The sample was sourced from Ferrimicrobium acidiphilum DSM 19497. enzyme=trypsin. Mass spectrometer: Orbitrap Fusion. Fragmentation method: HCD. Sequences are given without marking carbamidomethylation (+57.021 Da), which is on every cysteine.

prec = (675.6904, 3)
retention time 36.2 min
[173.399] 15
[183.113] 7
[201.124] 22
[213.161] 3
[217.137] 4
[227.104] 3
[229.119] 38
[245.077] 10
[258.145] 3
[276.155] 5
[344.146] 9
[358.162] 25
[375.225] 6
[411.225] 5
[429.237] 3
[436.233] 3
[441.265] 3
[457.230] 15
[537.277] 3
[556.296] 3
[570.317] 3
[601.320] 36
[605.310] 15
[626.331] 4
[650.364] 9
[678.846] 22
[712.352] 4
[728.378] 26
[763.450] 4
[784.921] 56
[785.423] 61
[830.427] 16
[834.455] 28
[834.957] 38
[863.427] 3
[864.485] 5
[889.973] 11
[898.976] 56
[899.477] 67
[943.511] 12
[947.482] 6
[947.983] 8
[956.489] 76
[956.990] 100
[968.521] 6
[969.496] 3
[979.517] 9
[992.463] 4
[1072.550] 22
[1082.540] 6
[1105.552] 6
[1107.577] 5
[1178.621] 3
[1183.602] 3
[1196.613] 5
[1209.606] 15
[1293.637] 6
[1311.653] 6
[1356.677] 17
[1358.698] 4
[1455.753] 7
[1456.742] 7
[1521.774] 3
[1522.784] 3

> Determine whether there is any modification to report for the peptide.
The answer is no.

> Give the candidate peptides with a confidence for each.
IDEVIVFHELTQPEVEK (confidence 0.99)

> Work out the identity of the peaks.
201.124	a2+
213.161	int. VI
227.104	int. PE
229.119	b2+
258.145	y2-H2O+
276.155	y2+
344.146	int. DEV
358.162	b3+
375.225	y3+
429.237	a4+
457.230	b4+
570.317	b5+
601.320	y5+
605.310	y10++
678.846	y11++
712.352	y6-NH3+
728.378	y12++
784.921	y13++
785.423	y13++ M+1
830.427	y7+
834.455	y14++
834.957	y14++ M+1
889.973	y15-H2O++
898.976	y15++
899.477	y15++ M+1
943.511	y8+
947.482	y16-H2O++
947.983	y16-NH3++
956.489	y16++
956.990	y16++ M+1
1072.550	y9+
1209.606	y10+
1356.677	y11+
1455.753	y12+
Likely also present: DEGADTILTGFGR [z=2] - b2+ 245.077, y4+ 436.233, y5+ 537.277, y6+ 650.364, y7+ 763.450, y9+ 979.517, y11+ 1107.577